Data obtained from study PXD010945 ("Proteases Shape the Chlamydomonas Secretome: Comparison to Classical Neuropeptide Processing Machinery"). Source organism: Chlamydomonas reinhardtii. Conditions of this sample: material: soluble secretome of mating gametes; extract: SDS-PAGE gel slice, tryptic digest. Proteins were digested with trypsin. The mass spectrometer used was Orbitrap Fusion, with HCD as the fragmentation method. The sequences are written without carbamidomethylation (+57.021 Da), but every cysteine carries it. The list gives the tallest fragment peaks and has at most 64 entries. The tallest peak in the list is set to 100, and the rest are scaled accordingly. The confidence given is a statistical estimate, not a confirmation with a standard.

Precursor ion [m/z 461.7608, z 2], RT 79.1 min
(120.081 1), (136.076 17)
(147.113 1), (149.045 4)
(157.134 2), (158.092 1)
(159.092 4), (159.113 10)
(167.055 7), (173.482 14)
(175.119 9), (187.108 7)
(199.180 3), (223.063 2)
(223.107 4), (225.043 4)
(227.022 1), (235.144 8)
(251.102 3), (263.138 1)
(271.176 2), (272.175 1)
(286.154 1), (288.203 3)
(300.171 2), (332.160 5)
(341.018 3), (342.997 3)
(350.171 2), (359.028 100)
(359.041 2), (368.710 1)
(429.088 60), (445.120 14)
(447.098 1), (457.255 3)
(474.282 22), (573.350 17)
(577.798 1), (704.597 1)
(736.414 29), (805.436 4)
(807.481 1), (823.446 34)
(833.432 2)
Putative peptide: VSYVWIR
Reliability: 99%
Modifications: none
Error: -0.2 ppm
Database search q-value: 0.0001
Source protein: Adrenodoxin reductase (EZY10, A2PZC1)
Position in protein: 91-97
Organism: Chlamydomonas reinhardtii
Measured neutral mass: 921.507 Da
Residues whose order the peaks leave open: none
Peak labels: 136.076 = immonium Y; 158.092 = y1-NH3; 159.092 = immonium W; 159.113 = a2; 175.119 = y1; 187.108 = b2; 223.107 = int. SY-CO; 235.144 = int. YV-CO; 251.102 = int. SY; 263.138 = int. YV; 271.176 = y2-NH3; 272.175 = int. WI-CO; 286.154 = int. VW; 288.203 = y2; 300.171 = int. WI; 332.160 = b3-H2O; 350.171 = b3; 368.710 = y5^2; 457.255 = y3-NH3; 474.282 = y3; 573.350 = y4; 736.414 = y5; 805.436 = y6-H2O; 823.446 = y6